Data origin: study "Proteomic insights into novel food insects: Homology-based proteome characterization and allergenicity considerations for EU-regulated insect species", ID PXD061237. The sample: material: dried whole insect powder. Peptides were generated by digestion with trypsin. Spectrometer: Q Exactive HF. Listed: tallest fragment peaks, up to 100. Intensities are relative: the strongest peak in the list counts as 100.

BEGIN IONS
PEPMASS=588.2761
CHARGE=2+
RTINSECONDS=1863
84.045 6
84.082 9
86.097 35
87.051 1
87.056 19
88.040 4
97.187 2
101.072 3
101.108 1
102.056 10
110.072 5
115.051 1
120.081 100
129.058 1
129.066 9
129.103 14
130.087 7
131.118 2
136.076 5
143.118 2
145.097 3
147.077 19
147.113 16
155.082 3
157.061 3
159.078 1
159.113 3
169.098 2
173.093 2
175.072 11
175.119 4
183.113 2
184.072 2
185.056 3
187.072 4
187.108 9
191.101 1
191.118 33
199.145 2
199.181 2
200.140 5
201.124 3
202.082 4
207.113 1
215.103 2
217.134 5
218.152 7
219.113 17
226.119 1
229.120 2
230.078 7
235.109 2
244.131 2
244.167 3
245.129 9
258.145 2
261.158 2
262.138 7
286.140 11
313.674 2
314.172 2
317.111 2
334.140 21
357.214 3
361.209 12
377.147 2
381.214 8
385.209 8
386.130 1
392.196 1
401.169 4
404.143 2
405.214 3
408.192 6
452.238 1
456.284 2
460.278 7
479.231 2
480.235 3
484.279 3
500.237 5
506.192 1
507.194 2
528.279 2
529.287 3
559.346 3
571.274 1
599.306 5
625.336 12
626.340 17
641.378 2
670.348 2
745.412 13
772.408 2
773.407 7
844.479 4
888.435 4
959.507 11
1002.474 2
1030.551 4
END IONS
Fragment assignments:
  147.113 y1 +K
  218.152 y2 +A
  381.214 y3 +Y
  528.279 y4 +F
  625.336 y5 +P
  772.408 y6 +F
  175.072 b2 +SS
  404.143 b4 +ND
  129.103 y1-H2O
  130.087 y1-NH3
  200.140 y2-H2O
  201.124 y2-NH3
  157.061 b2-H2O
  386.130 b4-H2O
  147.077 a2
  317.111 internal SND
  377.147 internal NDF
  392.196 internal FPF
  408.192 internal PFY
  479.231 internal PFYA
  84.082 imm. K-NH3
  87.056 imm. N
  88.040 imm. D
  101.108 imm. K
  120.081 imm. F
  136.076 imm. Y
Proposed peptide: SSNDFPFYAK
Reliability: firm, 99%
Calculated mass: 1174.5295 Da | Mass error: +6.9 ppm | Explained intensity: 41% | Measured neutral mass: 1174.538 Da